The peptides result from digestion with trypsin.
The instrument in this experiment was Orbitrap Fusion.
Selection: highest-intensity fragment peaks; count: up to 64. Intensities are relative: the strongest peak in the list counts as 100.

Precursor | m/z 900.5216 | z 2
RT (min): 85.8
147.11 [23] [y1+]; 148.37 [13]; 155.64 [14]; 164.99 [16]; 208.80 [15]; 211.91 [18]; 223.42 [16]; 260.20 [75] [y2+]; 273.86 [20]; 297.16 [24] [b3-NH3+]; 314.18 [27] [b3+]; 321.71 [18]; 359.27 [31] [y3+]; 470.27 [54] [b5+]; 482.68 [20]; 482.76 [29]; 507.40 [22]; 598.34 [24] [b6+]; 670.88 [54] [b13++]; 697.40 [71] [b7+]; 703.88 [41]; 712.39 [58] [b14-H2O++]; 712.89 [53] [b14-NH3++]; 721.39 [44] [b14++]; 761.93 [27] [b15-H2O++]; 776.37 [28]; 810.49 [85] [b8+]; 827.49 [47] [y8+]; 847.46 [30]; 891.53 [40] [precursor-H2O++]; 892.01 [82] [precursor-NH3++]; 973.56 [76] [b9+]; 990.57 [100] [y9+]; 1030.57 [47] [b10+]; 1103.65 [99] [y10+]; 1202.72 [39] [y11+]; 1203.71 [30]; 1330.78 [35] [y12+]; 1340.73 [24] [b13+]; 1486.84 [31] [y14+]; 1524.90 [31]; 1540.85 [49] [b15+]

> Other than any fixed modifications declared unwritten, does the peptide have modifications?
No.

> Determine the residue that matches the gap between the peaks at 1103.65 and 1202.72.
The step is 99.07; valine (V) has residue mass 99.07 and matches it.

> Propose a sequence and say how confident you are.
KGQGVQVIYGPNVTVIK
Confidence in the match: 0.99